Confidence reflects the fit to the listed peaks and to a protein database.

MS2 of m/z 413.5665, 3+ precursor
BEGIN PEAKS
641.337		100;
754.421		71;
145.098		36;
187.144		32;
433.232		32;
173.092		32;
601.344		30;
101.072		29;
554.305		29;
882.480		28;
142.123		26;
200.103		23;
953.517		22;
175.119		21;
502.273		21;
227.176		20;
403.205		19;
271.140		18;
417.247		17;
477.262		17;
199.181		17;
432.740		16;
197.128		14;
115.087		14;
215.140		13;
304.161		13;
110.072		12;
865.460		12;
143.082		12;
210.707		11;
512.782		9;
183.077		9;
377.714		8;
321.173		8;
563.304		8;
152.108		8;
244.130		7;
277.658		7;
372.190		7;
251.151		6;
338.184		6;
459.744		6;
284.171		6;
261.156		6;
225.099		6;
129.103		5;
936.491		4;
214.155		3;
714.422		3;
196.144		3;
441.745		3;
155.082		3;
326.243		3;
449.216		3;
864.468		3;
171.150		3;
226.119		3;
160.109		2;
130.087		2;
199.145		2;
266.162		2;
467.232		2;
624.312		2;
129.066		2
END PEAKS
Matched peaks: 101.072 immonium Q, 110.072 immonium H, 115.087 int. AA-CO, 143.082 int. AA, 145.098 int. TA-CO, 155.082 int. TA-H2O, 173.092 int. TA, 175.119 y1+, 187.144 a2+, 197.128 b2-H2O+, 200.103 int. AQ, 215.140 b2+, 225.099 int. SH, 226.119 int. TAA-H2O, 244.130 int. TAA, 251.151 int. HI, 271.140 int. AAQ, 277.658 y4++, 304.161 y2+, 321.173 y5++, 338.184 int. ISH, 372.190 int. TAAQ, 377.714 y6++, 417.247 y3+, 432.740 y7-H2O++, 433.232 y7-NH3++, 441.745 y7++, 477.262 y8++, 512.782 y9++, 554.305 y4+, 563.304 y10++, 624.312 y5-NH3+, 641.337 y5+, 754.421 y6+, 864.468 y7-H2O+, 865.460 y7-NH3+, 882.480 y7+, 936.491 y8-NH3+, 953.517 y8+
Peptide call: ITAAQISHIER
Match confidence: near certain
Mods: none | Formula: C53H91N17O17 | Calculated mass: 1237.6779 Da | Precursor mass error: -0.2 ppm | Share of listed intensity explained: 77% | Bonds covered: 10 of 10 | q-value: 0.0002 | Species: Clostridioides difficile | Observed mass: 1237.678 Da | Residues whose order the peaks leave open: none
Probably co-isolated: ILVVGGGGR/2 at m/z 414.26, with 227.176 b2+, 326.243 b3+, 403.205 y5+, 502.273 y6+, 601.344 y7+, 714.422 y8+

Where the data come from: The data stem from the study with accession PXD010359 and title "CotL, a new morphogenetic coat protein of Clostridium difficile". Sample: Clostridioides difficile 630. Conditions of this sample: strain: 630; material: spores; extract: total spore proteins, urea 8 M. enzyme=trypsin. Mass spectrometer Q Exactive HF, fragmentation HCD.